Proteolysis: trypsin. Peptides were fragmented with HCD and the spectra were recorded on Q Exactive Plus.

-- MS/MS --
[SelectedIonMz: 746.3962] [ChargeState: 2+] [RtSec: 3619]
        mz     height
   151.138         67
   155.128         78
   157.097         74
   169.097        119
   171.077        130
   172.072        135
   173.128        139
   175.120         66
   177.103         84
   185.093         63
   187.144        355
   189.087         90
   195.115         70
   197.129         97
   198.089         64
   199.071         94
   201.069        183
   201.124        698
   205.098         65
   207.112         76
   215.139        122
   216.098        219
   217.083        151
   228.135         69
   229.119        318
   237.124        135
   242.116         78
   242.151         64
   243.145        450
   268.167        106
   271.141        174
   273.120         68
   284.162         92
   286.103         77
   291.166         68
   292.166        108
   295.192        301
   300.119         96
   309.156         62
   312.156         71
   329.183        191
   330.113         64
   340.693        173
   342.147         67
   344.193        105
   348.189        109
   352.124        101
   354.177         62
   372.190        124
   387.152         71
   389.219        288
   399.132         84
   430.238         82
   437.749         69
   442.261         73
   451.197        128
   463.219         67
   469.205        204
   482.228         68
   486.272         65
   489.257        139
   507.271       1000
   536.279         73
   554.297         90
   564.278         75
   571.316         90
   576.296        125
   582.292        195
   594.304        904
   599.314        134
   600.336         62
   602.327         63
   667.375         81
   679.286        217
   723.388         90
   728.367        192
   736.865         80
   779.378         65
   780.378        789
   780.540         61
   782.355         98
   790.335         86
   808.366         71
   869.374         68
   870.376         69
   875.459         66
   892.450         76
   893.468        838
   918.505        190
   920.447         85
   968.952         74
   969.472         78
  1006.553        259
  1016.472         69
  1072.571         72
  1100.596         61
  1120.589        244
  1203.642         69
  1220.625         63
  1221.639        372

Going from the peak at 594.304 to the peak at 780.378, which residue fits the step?
For a gap of 186.074, the match is tryptophan (W), with residue mass 186.079.

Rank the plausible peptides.
- GGGVTNLLWSPDGSK[Label:2H(4)] (almost certain, 99%)

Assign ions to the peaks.
151.14: y1 | 295.19: y3 | 507.27: y5 | 594.30: y6 | 780.38: y7 | 893.47: y8 | 1006.55: y9 | 1120.59: y10 | 1221.64: y11 | 172.07: b3 | 271.14: b4 | 372.19: b5 | 599.31: b7 | 489.26: y5-H2O | 576.30: y6-H2O | 875.46: y8-H2O | 1203.64: y11-H2O | 602.33: y11-H2O(2+) | 354.18: b5-H2O | 469.21: b6-NH3 | 582.29: b7-NH3 | 243.15: a4 | 344.19: a5 | 157.10: GV internal | 173.13: VT-CO internal | 185.09: SP internal | 198.09: TN-H2O internal | 201.12: VT internal | 216.10: TN internal | 228.14: NL internal | 300.12: SPD internal | 329.18: TNL internal

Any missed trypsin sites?
Zero missed sites.

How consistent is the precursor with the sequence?
Since the calculated m/z is 746.3906, the error works out to +7.5 ppm.